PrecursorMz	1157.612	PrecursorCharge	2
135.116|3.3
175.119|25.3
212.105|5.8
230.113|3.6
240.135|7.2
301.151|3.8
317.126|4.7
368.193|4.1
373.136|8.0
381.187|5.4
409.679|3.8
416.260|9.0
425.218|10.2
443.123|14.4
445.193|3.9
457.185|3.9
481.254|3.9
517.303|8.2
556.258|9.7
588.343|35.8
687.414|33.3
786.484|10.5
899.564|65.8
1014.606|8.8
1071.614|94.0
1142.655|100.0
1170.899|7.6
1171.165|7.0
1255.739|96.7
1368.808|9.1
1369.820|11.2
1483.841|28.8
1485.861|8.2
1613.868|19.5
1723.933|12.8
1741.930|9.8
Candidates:
- VGTAGGMQEDILAGDLVVATGAIR, 0.99
Mods: none
Theoretical neutral mass: 2313.1998 Da
Explained intensity: 87%
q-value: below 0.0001
Source protein: Uridine phosphorylase (udp, A0A0B7GXK4)
Neutral mass: 2313.209 Da
Order taken from the database: V1-E9, G21-I23
Annotated peaks:
mz,ion
175.119,y1 +R
416.260,y4 +GAI
517.303,y5 +T
588.343,y6 +A
687.414,y7 +V
786.484,y8 +V
899.564,y9 +L
1014.606,y10 +D
1071.614,y11 +G
1142.655,y12 +A
1255.739,y13 +L
1368.808,y14 +I
1483.841,y15 +D
1723.933,y17-NH3
240.135,b3-H2O
368.193,b5-H2O
425.218,b6-H2O
556.258,b7-H2O
212.105,internal-GTA-H2O
230.113,internal-GTA
301.151,internal-ATGA
317.126,internal-GMQ
373.136,internal-QED
1369.820,y14 iso1

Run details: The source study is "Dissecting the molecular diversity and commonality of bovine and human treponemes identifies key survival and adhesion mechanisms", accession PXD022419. Cleaved with trypsin. Acquisition was done on Q Exactive.